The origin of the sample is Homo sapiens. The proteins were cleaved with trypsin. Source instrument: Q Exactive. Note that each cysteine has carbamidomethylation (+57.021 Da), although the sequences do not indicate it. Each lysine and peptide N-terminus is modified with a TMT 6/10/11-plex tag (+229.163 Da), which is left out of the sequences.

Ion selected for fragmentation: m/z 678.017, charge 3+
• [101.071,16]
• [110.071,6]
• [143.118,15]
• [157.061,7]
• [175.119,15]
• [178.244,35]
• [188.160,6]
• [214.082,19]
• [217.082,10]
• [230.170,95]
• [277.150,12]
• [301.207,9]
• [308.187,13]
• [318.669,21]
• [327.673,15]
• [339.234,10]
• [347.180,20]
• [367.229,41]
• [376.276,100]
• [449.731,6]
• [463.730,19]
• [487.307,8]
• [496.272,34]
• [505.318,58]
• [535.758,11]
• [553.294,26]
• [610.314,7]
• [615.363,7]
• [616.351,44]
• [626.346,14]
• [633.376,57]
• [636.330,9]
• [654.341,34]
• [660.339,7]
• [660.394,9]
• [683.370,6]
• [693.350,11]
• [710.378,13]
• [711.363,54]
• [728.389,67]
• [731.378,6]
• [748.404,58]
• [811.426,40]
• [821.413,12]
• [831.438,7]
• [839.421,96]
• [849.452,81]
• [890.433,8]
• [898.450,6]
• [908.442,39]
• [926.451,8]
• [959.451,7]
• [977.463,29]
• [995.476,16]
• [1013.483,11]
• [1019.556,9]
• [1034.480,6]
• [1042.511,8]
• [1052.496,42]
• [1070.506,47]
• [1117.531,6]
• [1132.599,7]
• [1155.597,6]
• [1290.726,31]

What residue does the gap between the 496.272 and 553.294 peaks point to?
The spacing of 57.022 matches glycine (G), whose residue mass is 57.021.

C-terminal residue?
Lysine (K).

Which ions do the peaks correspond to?
y1 +K (376.276); y2 +E (505.318); y3 +Q (633.376); y4 +D (748.404); y5 +T (849.452); y7 +GI (1019.556); b1 +H (367.229); b2 +E (496.272); b3 +G (553.294); b3^2 (277.150); b4 +T (654.341); b4^2 (327.673); b5 +G (711.363); b6 +Q (839.421); b7 +S (926.451); b7^2 (463.730); b8 +S (1013.483); b9 +G (1070.506); b9^2 (535.758); y2-H2O (487.307); y3-H2O (615.363); y3-NH3 (616.351); y3-H2O^2 (308.187); y4-NH3 (731.378); y5-H2O (831.438); b4-H2O (636.330); b4-H2O^2 (318.669); b5-H2O (693.350); b5-H2O^2 (347.180); b6-H2O (821.413); b7-H2O (908.442); b8-H2O (995.476); b9-H2O (1052.496); a1 (339.234); a4 (626.346); a5 (683.370); a6 (811.426); a9 (1042.511); int TD (217.082); imm. Q (101.071); imm. H (110.071); intact tag (230.170)

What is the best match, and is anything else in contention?
1) HEGTGQSSGITDQEK 0.99

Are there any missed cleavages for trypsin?
No site was missed.

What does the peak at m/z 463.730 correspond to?
The signal at m/z 463.730 corresponds to b7^2, namely the first 7 residues (HEGTGQS), charge 2+.

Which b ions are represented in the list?
b1, b2, b3, b4, b5, b6, b7, b8 and b9.

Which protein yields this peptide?
CCR4-NOT transcription complex subunit 10 (CNOT10, Q9H9A5), residues 14 to 28.